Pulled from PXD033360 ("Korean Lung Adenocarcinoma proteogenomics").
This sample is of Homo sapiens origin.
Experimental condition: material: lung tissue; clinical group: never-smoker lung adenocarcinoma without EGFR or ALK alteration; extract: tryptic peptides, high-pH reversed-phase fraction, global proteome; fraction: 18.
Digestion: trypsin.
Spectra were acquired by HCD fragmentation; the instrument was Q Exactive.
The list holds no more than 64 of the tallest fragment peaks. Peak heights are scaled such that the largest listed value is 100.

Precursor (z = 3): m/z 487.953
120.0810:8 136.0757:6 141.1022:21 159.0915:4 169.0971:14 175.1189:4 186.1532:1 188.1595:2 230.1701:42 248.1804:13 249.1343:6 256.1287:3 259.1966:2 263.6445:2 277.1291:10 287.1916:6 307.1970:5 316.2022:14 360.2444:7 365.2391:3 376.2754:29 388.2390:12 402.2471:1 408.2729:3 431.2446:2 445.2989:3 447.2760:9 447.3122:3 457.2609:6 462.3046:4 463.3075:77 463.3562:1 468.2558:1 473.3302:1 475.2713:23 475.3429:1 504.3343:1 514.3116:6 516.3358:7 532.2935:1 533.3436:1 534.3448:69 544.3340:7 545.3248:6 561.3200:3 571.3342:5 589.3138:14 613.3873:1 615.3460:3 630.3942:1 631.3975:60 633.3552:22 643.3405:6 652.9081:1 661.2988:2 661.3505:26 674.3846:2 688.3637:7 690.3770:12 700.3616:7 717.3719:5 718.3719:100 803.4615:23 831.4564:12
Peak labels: 376.2754 = y1 +K[TMT6plex] | 463.3075 = y2 +S | 534.3448 = y3 +A | 631.3975 = y4 +P | 316.2022 = y4++ | 287.1916 = b1 +[TMT6plex]-G | 388.2390 = b2 +T | 475.2713 = b3 +S | 661.3505 = b4 +W | 718.3719 = b5 +G | 831.4564 = b6 +L | 445.2989 = y2-H2O | 516.3358 = y3-H2O | 613.3873 = y4-H2O | 307.1970 = y4-H2O++ | 457.2609 = b3-H2O | 643.3405 = b4-H2O | 700.3616 = b5-H2O | 259.1966 = a1 | 360.2444 = a2 | 447.2760 = a3 | 633.3552 = a4 | 690.3770 = a5 | 803.4615 = a6 | 141.1022 = int(PA-CO) | 169.0971 = int(PA) | 256.1287 = int(PAS) | 159.0915 = imm W | 230.1701 = tag ion
Possible sequences:
  [TMT6plex]-GTSWGLPASK[TMT6plex] (confidence 99%)
Intensity explained: 82%; Bonds covered: 9 of 9; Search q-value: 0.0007; Measured neutral mass: 1460.837 Da